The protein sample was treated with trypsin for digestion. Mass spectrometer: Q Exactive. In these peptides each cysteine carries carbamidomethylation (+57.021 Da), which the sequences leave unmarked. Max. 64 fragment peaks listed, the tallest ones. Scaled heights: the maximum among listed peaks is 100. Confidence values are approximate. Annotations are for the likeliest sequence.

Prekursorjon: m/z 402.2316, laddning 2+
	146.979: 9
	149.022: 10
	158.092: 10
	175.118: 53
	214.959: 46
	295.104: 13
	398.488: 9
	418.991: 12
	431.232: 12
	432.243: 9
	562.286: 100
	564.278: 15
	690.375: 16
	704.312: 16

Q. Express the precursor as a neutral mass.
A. 802.449 Da, the result of (m/z minus 1.00728) times 2.

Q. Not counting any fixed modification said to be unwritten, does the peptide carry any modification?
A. Modifications to report: none.

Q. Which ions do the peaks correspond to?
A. y1 +R = 175.12, y4 +QGA = 431.23, y5 +M = 562.29, y6 +K = 690.38, y1-NH3 = 158.09

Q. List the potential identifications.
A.
  IKMQGAR (confidence 99%)

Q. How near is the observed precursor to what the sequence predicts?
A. The theoretical m/z is 402.2314, which gives an error of +0.4 ppm.